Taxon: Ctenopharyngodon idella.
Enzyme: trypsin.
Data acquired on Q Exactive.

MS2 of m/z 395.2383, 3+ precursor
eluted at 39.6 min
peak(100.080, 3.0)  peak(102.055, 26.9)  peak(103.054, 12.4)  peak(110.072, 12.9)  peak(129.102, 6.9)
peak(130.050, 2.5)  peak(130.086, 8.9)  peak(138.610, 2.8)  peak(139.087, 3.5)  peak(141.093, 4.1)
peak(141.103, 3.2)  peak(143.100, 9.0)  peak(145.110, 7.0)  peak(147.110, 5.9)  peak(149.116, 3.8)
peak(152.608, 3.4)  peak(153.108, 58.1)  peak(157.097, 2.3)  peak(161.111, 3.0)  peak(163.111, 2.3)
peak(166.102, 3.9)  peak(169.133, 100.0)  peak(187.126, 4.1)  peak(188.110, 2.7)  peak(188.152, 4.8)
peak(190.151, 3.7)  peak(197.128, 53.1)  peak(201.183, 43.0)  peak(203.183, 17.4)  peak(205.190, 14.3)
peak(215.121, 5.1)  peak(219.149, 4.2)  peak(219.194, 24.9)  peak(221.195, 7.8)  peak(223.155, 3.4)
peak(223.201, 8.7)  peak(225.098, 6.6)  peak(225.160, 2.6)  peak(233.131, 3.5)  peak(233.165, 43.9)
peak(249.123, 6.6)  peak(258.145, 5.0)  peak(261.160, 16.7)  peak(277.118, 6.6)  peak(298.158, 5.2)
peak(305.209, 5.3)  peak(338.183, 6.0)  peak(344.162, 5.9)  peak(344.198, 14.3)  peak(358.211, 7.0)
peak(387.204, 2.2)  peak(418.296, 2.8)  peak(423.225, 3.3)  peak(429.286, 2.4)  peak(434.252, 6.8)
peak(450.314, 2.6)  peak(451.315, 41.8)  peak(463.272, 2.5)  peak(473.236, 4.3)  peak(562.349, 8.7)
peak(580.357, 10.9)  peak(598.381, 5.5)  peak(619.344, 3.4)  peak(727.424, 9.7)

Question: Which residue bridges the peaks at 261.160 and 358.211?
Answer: The difference is 97.051, which corresponds to proline (P), residue mass 97.053.

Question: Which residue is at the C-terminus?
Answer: Lysine, i.e. K.

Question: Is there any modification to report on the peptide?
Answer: Yes, the peptide carries an iTRAQ 8-plex tag on K7.

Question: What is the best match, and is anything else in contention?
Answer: FLPVFEK[iTRAQ8plex]
Estimated confidence: 0.95

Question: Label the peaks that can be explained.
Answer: immonium E at 102.055, a2 at 233.165, b2 at 261.160, whole tag at 305.209, b3 at 358.211, y1 at 451.315, y2-H2O at 562.349, y2 at 580.357, y3 at 727.424